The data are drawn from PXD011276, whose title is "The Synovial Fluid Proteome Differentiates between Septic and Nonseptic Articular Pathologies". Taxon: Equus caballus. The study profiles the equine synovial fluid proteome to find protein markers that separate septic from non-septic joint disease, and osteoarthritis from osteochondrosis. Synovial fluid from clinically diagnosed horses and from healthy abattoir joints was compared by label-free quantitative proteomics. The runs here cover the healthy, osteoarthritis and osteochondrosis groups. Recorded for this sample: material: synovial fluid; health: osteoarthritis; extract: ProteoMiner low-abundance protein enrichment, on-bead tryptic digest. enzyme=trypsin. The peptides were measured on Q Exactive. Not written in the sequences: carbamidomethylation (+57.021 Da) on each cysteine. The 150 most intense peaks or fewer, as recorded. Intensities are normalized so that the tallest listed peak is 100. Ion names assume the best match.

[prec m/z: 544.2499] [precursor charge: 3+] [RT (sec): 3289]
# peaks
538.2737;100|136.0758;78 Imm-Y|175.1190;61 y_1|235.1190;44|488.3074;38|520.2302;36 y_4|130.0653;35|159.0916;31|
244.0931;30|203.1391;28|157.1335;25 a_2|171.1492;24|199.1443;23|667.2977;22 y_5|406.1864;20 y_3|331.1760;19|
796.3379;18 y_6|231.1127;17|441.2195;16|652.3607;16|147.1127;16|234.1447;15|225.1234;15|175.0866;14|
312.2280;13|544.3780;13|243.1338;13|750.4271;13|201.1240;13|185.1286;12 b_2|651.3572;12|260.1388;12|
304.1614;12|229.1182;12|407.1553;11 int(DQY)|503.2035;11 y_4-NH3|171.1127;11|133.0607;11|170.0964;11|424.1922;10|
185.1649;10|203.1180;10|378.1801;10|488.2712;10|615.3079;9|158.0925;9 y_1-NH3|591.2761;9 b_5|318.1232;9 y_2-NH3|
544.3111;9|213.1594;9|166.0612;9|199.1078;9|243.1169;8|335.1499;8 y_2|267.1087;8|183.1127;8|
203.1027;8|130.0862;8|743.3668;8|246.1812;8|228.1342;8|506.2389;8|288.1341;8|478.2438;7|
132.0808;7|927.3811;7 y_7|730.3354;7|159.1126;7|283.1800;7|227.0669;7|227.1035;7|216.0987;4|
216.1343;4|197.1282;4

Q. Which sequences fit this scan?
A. ALDQYLMEFNACR
ID confidence: 99%

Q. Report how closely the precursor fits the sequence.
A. With a calculated m/z of 544.2499, the error comes to 0.0 ppm.

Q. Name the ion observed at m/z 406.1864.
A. The m/z 406.1864 peak is y_3, meaning the last 3 residues (ACR), charge 1+.

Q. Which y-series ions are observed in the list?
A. y1, y2, y3, y4, y5, y6 and y7.

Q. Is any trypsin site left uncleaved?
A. Zero.